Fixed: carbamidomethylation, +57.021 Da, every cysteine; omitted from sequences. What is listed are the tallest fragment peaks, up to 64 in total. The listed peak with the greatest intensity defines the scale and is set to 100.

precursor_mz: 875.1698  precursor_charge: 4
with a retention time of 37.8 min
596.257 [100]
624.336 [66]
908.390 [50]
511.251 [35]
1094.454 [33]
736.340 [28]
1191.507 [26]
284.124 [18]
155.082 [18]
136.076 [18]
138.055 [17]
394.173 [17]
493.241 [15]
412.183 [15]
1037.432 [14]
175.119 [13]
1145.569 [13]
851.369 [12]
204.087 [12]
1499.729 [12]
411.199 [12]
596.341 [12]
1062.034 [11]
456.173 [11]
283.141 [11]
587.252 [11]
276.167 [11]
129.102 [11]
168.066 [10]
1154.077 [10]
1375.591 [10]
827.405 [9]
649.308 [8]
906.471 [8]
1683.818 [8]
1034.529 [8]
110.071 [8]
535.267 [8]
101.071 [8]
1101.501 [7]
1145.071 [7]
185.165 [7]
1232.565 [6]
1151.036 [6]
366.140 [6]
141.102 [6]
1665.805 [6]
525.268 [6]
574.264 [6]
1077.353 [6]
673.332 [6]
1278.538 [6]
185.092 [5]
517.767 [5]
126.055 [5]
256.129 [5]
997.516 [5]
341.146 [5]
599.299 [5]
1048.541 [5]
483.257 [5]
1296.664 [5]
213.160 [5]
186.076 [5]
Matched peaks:
175.119 y1 +R
276.167 y2 +T
535.267 y4 +CV
649.308 y5 +N
736.340 y6 +S
851.369 y7 +D
908.390 y8 +G
1037.432 y9 +E
1094.454 y10 +G
1191.507 y11 +P
596.257 y11(2+)
1278.538 y12 +S
1375.591 y13 +P
1101.501 y20(2+)
1151.036 y21(2+) +V
1232.565 y22(2+) +Y
412.183 b4
511.251 b5 +V
256.129 b5(2+)
624.336 b6 +L
906.471 b9 +PGQ
1034.529 b10 +Q
517.767 b10(2+)
599.299 b11(2+) +Y
1296.664 b12 +V
997.516 b18(2+)
1062.034 b19(2+) +E
1154.077 b21(2+) +PS
587.252 y11-H2O(2+)
394.173 b4-H2O
493.241 b5-H2O
1145.071 b21-H2O(2+)
1145.569 b21-NH3(2+)
483.257 a5
596.341 a6
155.082 internal PG
185.092 internal PS
185.165 internal VL-CO
213.160 internal VL
283.141 internal PGQ
284.124 internal PGE
341.146 internal DD(-18.01)K
411.199 internal PGQQ
456.173 internal PGEGD
525.268 internal YVYV
574.264 internal PGQQY
673.332 internal PGQQYV
101.071 imm(Q)
110.071 imm(H)
136.076 imm(Y)
Match: ADD(-18.01)KVLPGQQYVYVLHANEPSPGEGDSNCVTR (confidence 45%) or AD(-18.01)DKVLPGQQYVYVLHANEPSPGEGDSNCVTR (confidence 45%)
The doubt is over which residue is modified.
Source protein: Ceruloplasmin (Cp, Q61147); Location: 145-176

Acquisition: Species of origin: Mus musculus. Conditions of this sample: material: blood plasma. Proteins were cut into peptides with trypsin. Fragmentation type: HCD.